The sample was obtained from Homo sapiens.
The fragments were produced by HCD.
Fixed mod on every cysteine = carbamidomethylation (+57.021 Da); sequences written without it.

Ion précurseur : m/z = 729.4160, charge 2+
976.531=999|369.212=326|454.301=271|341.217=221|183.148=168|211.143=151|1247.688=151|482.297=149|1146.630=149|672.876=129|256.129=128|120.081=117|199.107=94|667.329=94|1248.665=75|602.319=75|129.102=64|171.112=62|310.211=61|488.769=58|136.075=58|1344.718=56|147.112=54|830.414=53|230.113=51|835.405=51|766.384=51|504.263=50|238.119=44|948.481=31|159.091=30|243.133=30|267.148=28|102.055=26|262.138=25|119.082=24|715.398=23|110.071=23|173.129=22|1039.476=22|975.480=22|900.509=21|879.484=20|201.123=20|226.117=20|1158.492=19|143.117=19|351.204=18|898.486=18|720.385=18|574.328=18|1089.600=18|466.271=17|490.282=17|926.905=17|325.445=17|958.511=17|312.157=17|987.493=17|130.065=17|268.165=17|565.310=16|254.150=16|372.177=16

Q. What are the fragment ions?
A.
147.112 → y1
262.138 → y2
504.263 → y4
667.329 → y5
766.384 → y6
879.484 → y7
976.531 → y8
488.769 → y8^2+
1089.600 → y9
1146.630 → y10
1247.688 → y11
1344.718 → y12
672.876 → y12^2+
211.143 → b2
369.212 → b4
482.297 → b5
129.102 → y1-H2O
958.511 → y8-H2O
565.310 → y10-NH3^2+
351.204 → b4-H2O
183.148 → a2
341.217 → a4
454.301 → a5
143.117 → int. GI-CO
171.112 → int. GI
199.107 → int. PT
238.119 → int. PTG-H2O
243.133 → int. EL
256.129 → int. PTG
268.165 → int. GIP
310.211 → int. PIV
602.319 → int. PIVYE
715.398 → int. PIVYEL
102.055 → imm E
136.075 → imm Y

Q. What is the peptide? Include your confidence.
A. LPTGIPIVYELN[Deamidated]K
Probability correct: 0.99
Other candidates: none found

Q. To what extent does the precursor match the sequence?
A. The calculated m/z is 729.4161, so the error is -0.2 ppm.